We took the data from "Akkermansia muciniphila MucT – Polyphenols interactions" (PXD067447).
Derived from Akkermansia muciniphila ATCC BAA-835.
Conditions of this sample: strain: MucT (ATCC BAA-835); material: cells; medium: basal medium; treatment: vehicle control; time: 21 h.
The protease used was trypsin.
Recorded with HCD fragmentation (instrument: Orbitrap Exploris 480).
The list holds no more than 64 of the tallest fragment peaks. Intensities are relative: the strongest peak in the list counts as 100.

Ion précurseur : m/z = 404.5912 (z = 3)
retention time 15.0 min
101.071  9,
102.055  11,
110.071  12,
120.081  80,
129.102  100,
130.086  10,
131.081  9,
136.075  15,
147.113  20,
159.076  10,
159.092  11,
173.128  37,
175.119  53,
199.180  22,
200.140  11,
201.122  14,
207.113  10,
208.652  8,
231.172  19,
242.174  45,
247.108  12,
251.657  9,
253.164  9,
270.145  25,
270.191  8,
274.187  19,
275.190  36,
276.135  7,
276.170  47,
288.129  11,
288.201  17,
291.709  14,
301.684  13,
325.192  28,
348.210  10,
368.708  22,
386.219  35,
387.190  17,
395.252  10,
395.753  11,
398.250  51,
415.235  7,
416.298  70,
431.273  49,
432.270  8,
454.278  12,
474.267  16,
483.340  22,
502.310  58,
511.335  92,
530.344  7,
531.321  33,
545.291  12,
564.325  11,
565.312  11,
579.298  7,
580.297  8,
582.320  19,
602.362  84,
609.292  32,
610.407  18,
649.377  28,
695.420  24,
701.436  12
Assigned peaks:
147.113  y1+
416.298  y3+
208.652  y3++
531.321  y4+
602.362  y5+
301.684  y5++
701.436  y6+
270.191  b2+
398.250  b3+
511.335  b4+
610.407  b5+
129.102  y1-H2O+
130.086  y1-NH3+
200.140  y3-NH3++
253.164  b2-NH3+
483.340  a4+
101.071  imm. Q
Proposed peptide: IRQLVADLRK [very high]
Modifications: none; Chemical formula: C53H98N18O14; Monoisotopic mass: 1210.7510 Da; Precursor mass error: +0.6 ppm; Explained intensity: 37%; Source protein: Type II toxin-antitoxin system HicA family toxin (Amuc_1362, B2UKR3); Observed mass: 1210.752 Da; Order not fixed by the main ion series: I1-R2, L8-R9